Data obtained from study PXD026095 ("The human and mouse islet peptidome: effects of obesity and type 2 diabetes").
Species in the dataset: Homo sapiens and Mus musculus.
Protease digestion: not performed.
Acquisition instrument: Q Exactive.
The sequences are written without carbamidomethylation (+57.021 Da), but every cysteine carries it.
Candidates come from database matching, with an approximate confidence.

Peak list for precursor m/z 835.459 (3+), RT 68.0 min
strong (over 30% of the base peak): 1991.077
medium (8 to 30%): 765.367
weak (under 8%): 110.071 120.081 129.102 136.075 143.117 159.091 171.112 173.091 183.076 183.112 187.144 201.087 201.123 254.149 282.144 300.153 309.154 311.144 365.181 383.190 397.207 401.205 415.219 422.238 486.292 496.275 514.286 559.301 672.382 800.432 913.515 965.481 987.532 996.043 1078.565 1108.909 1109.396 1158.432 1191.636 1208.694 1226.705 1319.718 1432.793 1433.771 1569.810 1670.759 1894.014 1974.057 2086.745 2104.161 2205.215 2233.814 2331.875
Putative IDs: {"EAVTLPPNLHLQILSIPGWRYS": "almost certain"}
Chemical formula: C117H182N30O31
Intensity explained: 81%
Cleavages seen: 11 of 21
Protein match: Epididymis-specific alpha-mannosidase (MAN2B2, Q9Y2E5)
Protein positions: 867-888
Peaks accounted for: 110.071 -> imm. H | 136.075 -> imm. Y | 143.117 -> internal-AV-CO | 159.091 -> imm. W | 171.112 -> internal-AV | 173.091 -> a_2 | 183.076 -> b_2-H2O | 183.112 -> internal-VT-H2O | 201.087 -> b_2 | 201.123 -> internal-VT | 282.144 -> b_3-H2O | 300.153 -> b_3 | 309.154 -> internal-PPN | 383.190 -> y_6²⁺ | 401.205 -> b_4 | 422.238 -> internal-LPPN | 486.292 -> a_5 | 496.275 -> b_5-H2O | 514.286 -> b_5 | 559.301 -> internal-PPNLH | 672.382 -> internal-PPNLHL | 765.367 -> y_6 | 965.481 -> y_8 | 987.532 -> y_17-NH3²⁺ | 996.043 -> y_17²⁺ | 1078.565 -> y_9 | 1191.636 -> y_10 | 1319.718 -> y_11 | 1432.793 -> y_12 | 1894.014 -> y_16 | 1974.057 -> y_17-NH3 | 1991.077 -> y_17 | 2104.161 -> y_18 | 2205.215 -> y_19